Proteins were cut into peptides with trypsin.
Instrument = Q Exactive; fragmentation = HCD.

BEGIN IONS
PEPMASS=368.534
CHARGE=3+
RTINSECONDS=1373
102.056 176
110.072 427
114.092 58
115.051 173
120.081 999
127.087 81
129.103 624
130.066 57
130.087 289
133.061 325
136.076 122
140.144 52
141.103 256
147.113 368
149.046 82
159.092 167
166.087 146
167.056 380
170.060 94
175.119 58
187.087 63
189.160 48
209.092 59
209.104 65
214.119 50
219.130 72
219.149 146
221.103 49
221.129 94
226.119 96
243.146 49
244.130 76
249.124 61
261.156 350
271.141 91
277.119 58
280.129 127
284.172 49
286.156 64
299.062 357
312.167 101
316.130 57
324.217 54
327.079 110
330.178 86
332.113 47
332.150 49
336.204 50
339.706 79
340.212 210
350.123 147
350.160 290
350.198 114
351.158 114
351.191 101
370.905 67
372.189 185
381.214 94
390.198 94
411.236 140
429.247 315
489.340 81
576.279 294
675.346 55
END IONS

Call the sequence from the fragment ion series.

Precursor m/z = 368.534, charge = 3+, neutral mass = 1102.580 Da.

y series, read from the C-terminus, starting from water plus a proton (19.018):
y1 147.113: +128.095 = K
y2 261.156: +114.043 = N
y3 390.198: +129.042 = E
y4 576.279: +186.081 = W
y5 675.346: +99.067 = V
MH+ - last y ion: 428.24 = an unread stretch

In the b series, reading runs from the N-terminus and begins at a proton (1.007):
b 330.178: +329.171 = an unread stretch
b 429.247: +99.069 = V

Result: [329.171]VVWENK, incomplete where a mass is shown.

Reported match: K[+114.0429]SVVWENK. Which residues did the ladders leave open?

K[+114.0429]S accounts for the 329.171 gap (calc. 329.170).
Whole peptide: calculated 1102.577 Da, measured 1102.580.

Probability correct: 0.99
Annotated peaks:
147.11,y1
261.16,y2
390.20,y3
576.28,y4
675.35,y5
330.18,b2
429.25,b3
129.10,y1-H2O
130.09,y1-NH3
243.15,y2-H2O
244.13,y2-NH3
372.19,y3-H2O
187.09,y3-NH3 2+
280.13,y4-NH3 2+
312.17,b2-H2O
411.24,b3-H2O
102.06,Imm-E
159.09,Imm-W